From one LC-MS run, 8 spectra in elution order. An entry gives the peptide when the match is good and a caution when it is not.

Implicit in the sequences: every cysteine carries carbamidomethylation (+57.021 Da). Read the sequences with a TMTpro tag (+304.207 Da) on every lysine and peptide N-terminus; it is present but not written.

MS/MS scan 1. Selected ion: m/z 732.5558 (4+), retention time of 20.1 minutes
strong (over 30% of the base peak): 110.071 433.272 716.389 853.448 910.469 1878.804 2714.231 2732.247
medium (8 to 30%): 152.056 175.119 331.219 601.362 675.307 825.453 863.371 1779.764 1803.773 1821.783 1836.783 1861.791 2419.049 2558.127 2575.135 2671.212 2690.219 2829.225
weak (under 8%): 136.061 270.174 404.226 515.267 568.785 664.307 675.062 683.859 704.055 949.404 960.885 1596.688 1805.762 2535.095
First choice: GAPADHGPEGSGGERHS[Phospho]DTDS[Phospho]DRR (long shot); or GAPADHGPEGSGGERHSDT[Phospho]DS[Phospho]DRR (long shot); or GAPADHGPEGS[Phospho]GGERHSDTDS[Phospho]DRR (long shot)
Localization is not certain.
Fragment assignments (best match):
175.119: y(1)
331.219: y(2)
433.272: b(2)
601.362: b(4)
716.389: b(5)
853.448: b(6)
910.469: b(7)
568.785: b(9)^2
515.267: y(4)-H3PO4
825.453: a(6)
110.071: H immonium

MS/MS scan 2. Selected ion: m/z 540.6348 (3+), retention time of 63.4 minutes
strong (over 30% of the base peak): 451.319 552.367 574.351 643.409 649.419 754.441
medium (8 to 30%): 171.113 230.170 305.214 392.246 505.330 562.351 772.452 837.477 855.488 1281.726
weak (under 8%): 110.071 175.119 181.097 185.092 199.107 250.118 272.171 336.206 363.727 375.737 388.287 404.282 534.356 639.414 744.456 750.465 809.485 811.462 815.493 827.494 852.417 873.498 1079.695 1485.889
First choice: SLS[Phospho]PTTPTK (near certain)
Modifications: phosphorylation on S3 | Explained intensity: 56%
Fragment assignments:
451.319: y(1)
552.367: y(2)
649.419: y(3)
750.465: y(4)
375.737: y(4)^2
392.246: b(1)
505.330: b(2)
534.356: y(2)-H2O
574.351: b(3)-H3PO4
772.452: b(5)-H3PO4
852.417: b(5)-H2O
873.498: b(6)-H3PO4
171.113: PT-CO internal
181.097: PT-H2O internal
199.107: PT internal
305.214: tag ion

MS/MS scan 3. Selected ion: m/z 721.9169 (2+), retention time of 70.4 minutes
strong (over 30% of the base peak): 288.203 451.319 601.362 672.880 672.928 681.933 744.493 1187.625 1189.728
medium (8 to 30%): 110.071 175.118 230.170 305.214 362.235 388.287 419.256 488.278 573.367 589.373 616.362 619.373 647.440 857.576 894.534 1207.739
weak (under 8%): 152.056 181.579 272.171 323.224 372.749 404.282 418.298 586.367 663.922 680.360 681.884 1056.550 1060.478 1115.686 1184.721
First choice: GGS[Phospho]LPPVK (near certain)
Modifications: phosphorylation on S3 | Explained intensity: 46%
Fragment assignments:
451.319: y(1)
647.440: y(3)
744.493: y(4)
372.749: y(4)^2
857.576: y(5)
362.235: b(1)
419.256: b(2)
488.278: b(3)-H3PO4
601.362: b(4)-H3PO4
894.534: b(7)-H3PO4
672.928: precursor-H3PO4^2
305.214: tag ion

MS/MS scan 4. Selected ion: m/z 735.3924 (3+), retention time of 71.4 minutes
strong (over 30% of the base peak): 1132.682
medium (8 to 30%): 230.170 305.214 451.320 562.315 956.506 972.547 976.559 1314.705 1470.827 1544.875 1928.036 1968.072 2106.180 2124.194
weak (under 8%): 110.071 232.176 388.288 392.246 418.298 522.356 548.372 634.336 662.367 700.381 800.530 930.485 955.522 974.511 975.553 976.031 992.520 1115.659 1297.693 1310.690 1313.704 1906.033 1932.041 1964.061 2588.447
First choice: STS[Phospho]PVTDPSMPIRK (likely); or ST[Phospho]SPVTDPSMPIRK (long shot)
Localization is not certain.
Fragment assignments (best match):
451.320: y(1)
1132.682: y(7)
1544.875: y(11)
392.246: b(1)
800.530: y(4)-NH3
1115.659: y(7)-NH3
562.315: b(3)-H3PO4
974.511: b(7)-H3PO4
305.214: tag ion

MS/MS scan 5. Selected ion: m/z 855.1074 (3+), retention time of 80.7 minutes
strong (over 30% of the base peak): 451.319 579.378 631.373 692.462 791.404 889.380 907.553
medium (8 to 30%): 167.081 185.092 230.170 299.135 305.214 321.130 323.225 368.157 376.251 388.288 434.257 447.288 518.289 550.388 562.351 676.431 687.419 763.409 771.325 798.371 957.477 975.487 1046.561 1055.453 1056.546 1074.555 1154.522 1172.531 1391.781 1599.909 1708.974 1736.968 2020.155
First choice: SGS[Phospho]LCPSVPSNSVSQLQK (likely); or S[Phospho]GSLCPSVPSNSVSQLQK (long shot)
Localization is not certain.
Fragment assignments (best match):
451.319: y(1)
579.378: y(2)
692.462: y(3)
907.553: y(5)
1391.781: y(10)
889.380: b(5)
1172.531: b(8)
562.351: y(2)-NH3
518.289: b(3)-H3PO4
631.373: b(4)-H3PO4
791.404: b(5)-H3PO4
975.487: b(7)-H3PO4
1055.453: b(7)-H2O
1074.555: b(8)-H3PO4
1154.522: b(8)-H2O
167.081: PS-H2O internal
185.092: PS internal
299.135: PSN internal
305.214: tag ion

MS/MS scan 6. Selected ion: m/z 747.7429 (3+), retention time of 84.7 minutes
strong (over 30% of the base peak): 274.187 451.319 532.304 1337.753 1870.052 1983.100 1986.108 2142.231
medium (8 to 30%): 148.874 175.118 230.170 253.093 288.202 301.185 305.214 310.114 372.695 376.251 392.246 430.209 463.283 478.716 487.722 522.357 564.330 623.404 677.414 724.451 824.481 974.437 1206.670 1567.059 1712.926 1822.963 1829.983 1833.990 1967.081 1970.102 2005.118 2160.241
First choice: ASTIFLSKS[Phospho]QTDVR (toss-up); or ASTIFLS[Phospho]KSQTDVR (long shot); or ASTIFLSKSQT[Phospho]DVR (long shot)
Localization is not certain.
Fragment assignments (best match):
175.118: y(1)
274.187: y(2)
376.251: b(1)
463.283: b(2)
564.330: b(3)
677.414: b(4)
824.481: b(5)
1206.670: y(8)-H3PO4
1870.052: b(12)-H3PO4
305.214: tag ion

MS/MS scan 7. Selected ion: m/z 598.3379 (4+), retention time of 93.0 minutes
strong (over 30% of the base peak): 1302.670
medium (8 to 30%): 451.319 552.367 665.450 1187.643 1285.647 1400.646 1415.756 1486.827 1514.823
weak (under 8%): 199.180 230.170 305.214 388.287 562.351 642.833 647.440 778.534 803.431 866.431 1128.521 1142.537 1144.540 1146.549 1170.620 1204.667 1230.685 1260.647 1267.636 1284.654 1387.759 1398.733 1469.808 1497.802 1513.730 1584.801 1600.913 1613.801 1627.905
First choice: S[Phospho]ASRDRLDDIVILTK (toss-up); or SAS[Phospho]RDRLDDIVILTK (long shot)
Localization is not certain.
Fragment assignments (best match):
451.319: y(1)
552.367: y(2)
665.450: y(3)
778.534: y(4)
1400.646: b(9)
1513.730: b(10)
647.440: y(3)-H2O
803.431: b(5)-H3PO4
1187.643: b(8)-H3PO4
1302.670: b(9)-H3PO4
1415.756: b(10)-H3PO4
1514.823: b(11)-H3PO4
1627.905: b(12)-H3PO4
305.214: tag ion

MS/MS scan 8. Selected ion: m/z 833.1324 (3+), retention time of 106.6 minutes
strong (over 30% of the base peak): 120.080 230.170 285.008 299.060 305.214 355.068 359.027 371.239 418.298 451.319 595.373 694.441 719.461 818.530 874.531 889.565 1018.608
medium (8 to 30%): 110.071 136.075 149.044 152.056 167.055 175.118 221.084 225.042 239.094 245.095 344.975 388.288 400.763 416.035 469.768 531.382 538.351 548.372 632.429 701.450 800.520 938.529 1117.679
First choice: LITSVAEVVNNDPM[Oxidation]VGSK (near certain)
Modifications: oxidation on M14 | Explained intensity: 54%
Fragment assignments:
451.319: y(1)
538.351: y(2)
595.373: y(3)
694.441: y(4)
938.529: y(6)
469.768: y(6)^2
418.298: b(1)
531.382: b(2)
632.429: b(3)
719.461: b(4)
818.530: b(5)
889.565: b(6)
1018.608: b(7)
1117.679: b(8)
874.531: y(6)-CH4SO
701.450: b(4)-H2O
800.520: b(5)-H2O
245.095: PM[Oxidation] internal
305.214: tag ion

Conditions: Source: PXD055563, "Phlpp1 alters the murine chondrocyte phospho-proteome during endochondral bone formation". In terms of species, the sample is from Mus musculus. The peptides result from digestion with trypsin. These spectra were measured on Orbitrap Fusion Lumos.